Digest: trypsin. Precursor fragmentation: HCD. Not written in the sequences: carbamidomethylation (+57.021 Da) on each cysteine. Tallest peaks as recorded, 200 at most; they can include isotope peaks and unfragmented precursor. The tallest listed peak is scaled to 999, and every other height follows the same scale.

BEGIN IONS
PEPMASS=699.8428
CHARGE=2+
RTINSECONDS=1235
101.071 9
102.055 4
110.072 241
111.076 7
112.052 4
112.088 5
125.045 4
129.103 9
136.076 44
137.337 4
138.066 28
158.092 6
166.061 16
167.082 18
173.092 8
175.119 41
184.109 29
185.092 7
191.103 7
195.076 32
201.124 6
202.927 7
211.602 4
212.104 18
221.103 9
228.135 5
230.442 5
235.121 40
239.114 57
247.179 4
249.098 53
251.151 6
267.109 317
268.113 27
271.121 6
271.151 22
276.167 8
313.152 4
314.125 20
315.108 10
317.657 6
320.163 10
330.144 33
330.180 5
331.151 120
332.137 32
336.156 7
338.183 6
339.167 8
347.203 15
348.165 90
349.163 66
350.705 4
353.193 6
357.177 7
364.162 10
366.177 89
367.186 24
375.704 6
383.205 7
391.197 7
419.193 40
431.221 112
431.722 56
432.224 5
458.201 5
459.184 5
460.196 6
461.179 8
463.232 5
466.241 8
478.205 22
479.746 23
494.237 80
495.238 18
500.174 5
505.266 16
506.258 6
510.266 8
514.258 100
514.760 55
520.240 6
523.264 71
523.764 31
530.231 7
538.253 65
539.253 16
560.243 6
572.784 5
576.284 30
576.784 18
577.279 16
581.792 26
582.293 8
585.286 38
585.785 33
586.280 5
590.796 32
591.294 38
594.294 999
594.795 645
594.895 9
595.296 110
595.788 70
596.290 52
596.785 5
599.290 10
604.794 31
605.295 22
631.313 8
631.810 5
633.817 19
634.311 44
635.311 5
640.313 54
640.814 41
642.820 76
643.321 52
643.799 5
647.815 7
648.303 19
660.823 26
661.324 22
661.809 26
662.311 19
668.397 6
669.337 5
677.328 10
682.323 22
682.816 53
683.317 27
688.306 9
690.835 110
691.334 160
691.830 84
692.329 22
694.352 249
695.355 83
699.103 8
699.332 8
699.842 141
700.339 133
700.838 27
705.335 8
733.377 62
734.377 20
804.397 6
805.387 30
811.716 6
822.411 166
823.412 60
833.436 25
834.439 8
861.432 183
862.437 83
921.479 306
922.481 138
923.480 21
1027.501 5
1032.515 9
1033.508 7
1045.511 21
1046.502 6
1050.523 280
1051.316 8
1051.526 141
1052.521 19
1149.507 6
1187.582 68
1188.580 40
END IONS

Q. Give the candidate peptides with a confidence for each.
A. {"NPHEVQPSYATR": "very high"}

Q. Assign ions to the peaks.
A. 101.071 -> Imm-Q | 102.055 -> Imm-E | 110.072 -> Imm-H | 111.076 -> Imm-H M+1 | 112.088 -> Imm-R-NH3 | 136.076 -> Imm-Y | 158.092 -> y1-NH3 | 167.082 -> internal PS-H2O | 173.092 -> internal AT | 175.119 -> y1 | 184.109 -> a2 | 185.092 -> internal PS | 195.076 -> b2-NH3 | 212.104 -> b2 | 228.135 -> internal VQ | 235.121 -> internal PH | 239.114 -> internal HE-CO | 249.098 -> internal HE-H2O | 267.109 -> internal HE | 268.113 -> internal HE M+1 | 276.167 -> y2 | 313.152 -> internal QPS | 330.180 -> y3-NH3 | 331.151 -> b3-H2O | 332.137 -> b3-NH3 | 336.156 -> internal YAT | 339.167 -> y6-NH3 2+ | 347.203 -> y3 | 348.165 -> internal HEV-H2O | 349.163 -> b3 | 357.177 -> internal EVQ | 364.162 -> internal PHE | 366.177 -> internal HEV | 419.193 -> internal PSYA | 460.196 -> b4-H2O | 461.179 -> b4-NH3 | 463.232 -> internal PHEV | 478.205 -> b4 | 494.237 -> internal HEVQ | 495.238 -> internal HEVQ M+1 | 510.266 -> y4 | 520.240 -> internal PSYAT | 560.243 -> b5-NH3 | 577.279 -> b5 | 585.286 -> y10-H2O 2+ | 585.785 -> y10-H2O 2+ M+1 | 594.294 -> y10 2+ | 594.795 -> y10 2+ M+1 | 595.296 -> y10 2+ M+2 | 633.817 -> y11-H2O 2+ | 634.311 -> y11-NH3 2+ | 642.820 -> y11 2+ | 643.321 -> y11 2+ M+1 | 677.328 -> y6-NH3 | 688.306 -> b6-NH3 | 690.835 -> precursor-H2O 2+ | 691.334 -> precursor-NH3 2+ | 691.830 -> precursor-NH3 2+ M+1 | 692.329 -> precursor-NH3 2+ M+2 | 694.352 -> y6 | 695.355 -> y6 M+1 | 699.842 -> precursor 2+ | 700.339 -> precursor 2+ M+1 | 700.838 -> precursor 2+ M+2 | 705.335 -> b6 | 804.397 -> y7-H2O | 805.387 -> y7-NH3 | 822.411 -> y7 | 823.412 -> y7 M+1 | 921.479 -> y8 | 922.481 -> y8 M+1 | 923.480 -> y8 M+2 | 1032.515 -> y9-H2O | 1050.523 -> y9 | 1051.526 -> y9 M+1 | 1052.521 -> y9 M+2 | 1187.582 -> y10 | 1188.580 -> y10 M+1

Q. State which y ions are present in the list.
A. y1, y2, y3, y4, y6, y7, y8, y9, y10 and y11.

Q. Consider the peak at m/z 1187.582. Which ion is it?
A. The m/z 1187.582 peak is y10, meaning the last 10 residues (HEVQPSYATR), charge 1+.

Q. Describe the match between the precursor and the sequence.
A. Theory gives m/z 699.8417; the error is then +1.6 ppm.

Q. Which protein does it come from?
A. Prolyl hydroxylase EGLN3 (EGLN3, Q9H6Z9), residues 194 to 205.